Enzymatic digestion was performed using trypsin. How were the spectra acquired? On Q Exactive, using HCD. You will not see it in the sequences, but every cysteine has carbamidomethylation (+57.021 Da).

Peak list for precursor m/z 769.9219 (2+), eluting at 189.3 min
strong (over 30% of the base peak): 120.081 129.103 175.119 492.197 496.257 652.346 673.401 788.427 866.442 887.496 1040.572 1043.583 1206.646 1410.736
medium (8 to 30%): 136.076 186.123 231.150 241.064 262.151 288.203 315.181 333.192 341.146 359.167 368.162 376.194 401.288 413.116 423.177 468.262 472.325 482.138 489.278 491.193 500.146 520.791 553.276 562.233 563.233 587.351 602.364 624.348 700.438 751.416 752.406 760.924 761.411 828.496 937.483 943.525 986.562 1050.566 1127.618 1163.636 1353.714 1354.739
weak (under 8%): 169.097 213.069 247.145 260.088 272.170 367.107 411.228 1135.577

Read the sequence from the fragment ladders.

The neutral mass is 1537.829 Da for the 2+ precursor at m/z 769.9219.

y ladder from the C-terminus, baseline water + proton = 19.018:
y1 175.119: +156.101 = R
y2 262.151: +87.032 = S
y3 376.194: +114.043 = N
y4 489.278: +113.084 = L/I
y5 602.364: +113.086 = L/I
y6 673.401: +71.037 = A
y7 788.427: +115.026 = D
y8 887.496: +99.069 = V
y9 986.562: +99.066 = V
y10 1043.583: +57.021 = G
y11 1206.646: +163.063 = Y
y12 1353.714: +147.068 = F
y13 1410.736: +57.022 = G
MH+ - last y ion: 128.10 = K

The b series is read from the N-terminus and starts from a proton (1.007):
b2 186.123: +185.116 = maybe G + K; order not shown
b3 333.192: +147.069 = F
b4 496.257: +163.065 = Y
b5 553.276: +57.019 = G
b6 652.346: +99.070 = V
b7 751.416: +99.070 = V
b8 866.442: +115.026 = D
b9 937.483: +71.041 = A
b10 1050.566: +113.083 = L/I
b11 1163.636: +113.070 = L/I
Subtract the last b ion from the whole peptide (MH+, less water): 357.19 = unidentified residues

Spectrum assigned to KGFYGVVDALINSR (calc. 1537.825 Da). Note that the steps do not separate L from I.

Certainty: 99%
Assignments:
120.08: imm(F)
136.08: imm(Y)
169.10: b(2)-NH3
175.12: y(1)
186.12: b(2)
262.15: y(2)
315.18: b(3)-H2O
333.19: b(3)
359.17: y(3)-NH3
368.16: internal GFY
376.19: y(3)
468.26: a(4)
489.28: y(4)
496.26: b(4)
553.28: b(5)
602.36: y(5)
624.35: a(6)
652.35: b(6)
673.40: y(6)
751.42: b(7)
760.92: p-H2O 2+
761.41: p-NH3 2+
788.43: y(7)
866.44: b(8)
887.50: y(8)
937.48: b(9)
986.56: y(9)
1043.58: y(10)
1050.57: b(10)
1163.64: b(11)
1206.65: y(11)
1353.71: y(12)
1410.74: y(13)